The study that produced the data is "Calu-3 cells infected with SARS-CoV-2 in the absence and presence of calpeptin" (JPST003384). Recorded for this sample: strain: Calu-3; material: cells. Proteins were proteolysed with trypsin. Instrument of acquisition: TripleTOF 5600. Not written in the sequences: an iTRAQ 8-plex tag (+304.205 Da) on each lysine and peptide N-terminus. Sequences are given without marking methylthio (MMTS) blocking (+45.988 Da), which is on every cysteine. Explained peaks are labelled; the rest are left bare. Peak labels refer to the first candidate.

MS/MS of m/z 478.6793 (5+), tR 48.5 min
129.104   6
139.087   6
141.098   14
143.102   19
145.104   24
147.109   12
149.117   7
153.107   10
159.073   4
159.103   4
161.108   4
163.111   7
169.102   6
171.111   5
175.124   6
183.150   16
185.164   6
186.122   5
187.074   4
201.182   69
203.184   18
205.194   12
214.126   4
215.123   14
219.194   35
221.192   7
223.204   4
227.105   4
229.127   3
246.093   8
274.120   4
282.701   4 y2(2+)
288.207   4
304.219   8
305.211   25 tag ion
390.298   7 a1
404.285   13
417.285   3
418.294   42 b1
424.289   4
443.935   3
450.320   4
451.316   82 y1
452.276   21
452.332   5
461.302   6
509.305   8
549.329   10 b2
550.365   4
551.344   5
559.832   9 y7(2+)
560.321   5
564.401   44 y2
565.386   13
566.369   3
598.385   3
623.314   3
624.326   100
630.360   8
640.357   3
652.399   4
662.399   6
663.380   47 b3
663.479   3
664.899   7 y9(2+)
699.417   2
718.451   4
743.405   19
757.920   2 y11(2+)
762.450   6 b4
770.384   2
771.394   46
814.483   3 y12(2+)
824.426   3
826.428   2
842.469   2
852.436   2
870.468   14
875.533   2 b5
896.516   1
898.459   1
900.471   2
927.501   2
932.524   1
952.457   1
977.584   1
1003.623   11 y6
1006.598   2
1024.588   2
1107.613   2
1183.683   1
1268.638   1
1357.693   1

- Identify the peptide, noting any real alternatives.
  IMNVIGEPIDERGPIK (confidence 0.99)

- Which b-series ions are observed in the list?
  b1, b2, b3, b4 and b5.

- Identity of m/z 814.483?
  What appears at m/z 814.483 is y12(2+), namely the last 12 residues (IGEPIDERGPIK), charge 2+.